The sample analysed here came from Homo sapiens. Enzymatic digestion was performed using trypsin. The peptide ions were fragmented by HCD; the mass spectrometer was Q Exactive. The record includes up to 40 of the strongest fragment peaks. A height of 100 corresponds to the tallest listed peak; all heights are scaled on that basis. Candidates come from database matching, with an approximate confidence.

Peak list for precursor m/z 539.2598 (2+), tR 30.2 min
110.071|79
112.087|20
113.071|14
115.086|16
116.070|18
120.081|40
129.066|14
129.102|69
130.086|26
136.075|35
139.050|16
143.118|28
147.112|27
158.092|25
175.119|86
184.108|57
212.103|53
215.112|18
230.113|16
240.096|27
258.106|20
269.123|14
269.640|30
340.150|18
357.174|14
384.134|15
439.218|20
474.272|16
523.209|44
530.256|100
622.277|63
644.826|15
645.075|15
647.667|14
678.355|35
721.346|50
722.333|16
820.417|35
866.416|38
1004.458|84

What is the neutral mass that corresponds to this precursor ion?
First m/z − 1.00728, then × 2: 1076.505 Da.

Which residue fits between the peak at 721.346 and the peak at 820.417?
Spacing 99.071 -> valine (V), residue mass 99.068.

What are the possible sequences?
QEVVVC(cam)M(cam)R, 90%

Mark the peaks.
mz,ion
112.09,R-NH3 immonium
158.09,y(1)-NH3
175.12,y(1)
230.11,a(2)
240.10,b(2)-H2O
258.11,b(2)
340.15,b(3)-NH3
357.17,b(3)
439.22,b(4)-NH3
523.21,y(3)
530.26,precursor-H2O^2
622.28,y(4)
721.35,y(5)
820.42,y(6)

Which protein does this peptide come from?
SWI/SNF-related matrix-associated actin-dependent regulator of chromatin subfamily A member 4 (SMARCA4, P51532), residues 418 to 425.